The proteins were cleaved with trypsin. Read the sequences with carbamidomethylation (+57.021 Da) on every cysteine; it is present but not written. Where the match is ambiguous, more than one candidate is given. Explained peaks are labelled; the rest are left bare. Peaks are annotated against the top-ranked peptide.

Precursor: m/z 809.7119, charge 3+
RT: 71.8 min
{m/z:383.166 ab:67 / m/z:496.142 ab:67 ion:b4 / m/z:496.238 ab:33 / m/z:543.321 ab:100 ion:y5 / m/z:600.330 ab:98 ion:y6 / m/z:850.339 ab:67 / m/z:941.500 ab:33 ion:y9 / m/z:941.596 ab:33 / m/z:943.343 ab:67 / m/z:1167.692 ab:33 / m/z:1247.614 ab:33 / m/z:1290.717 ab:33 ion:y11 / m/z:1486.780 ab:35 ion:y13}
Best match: CGYDLDGCPVWYDIIGPLDAK
Confidence: 90%
PTMs: only the fixed ones; Calculated monoisotopic mass: 2426.0923 Da; Mass error: +8.9 ppm; Matched intensity: 52%; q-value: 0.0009; Measured neutral mass: 2426.114 Da; Residues whose order the peaks leave open: C1-D4, L5-C8, P9-V10, W11-Y12, D13-I15, P17-K21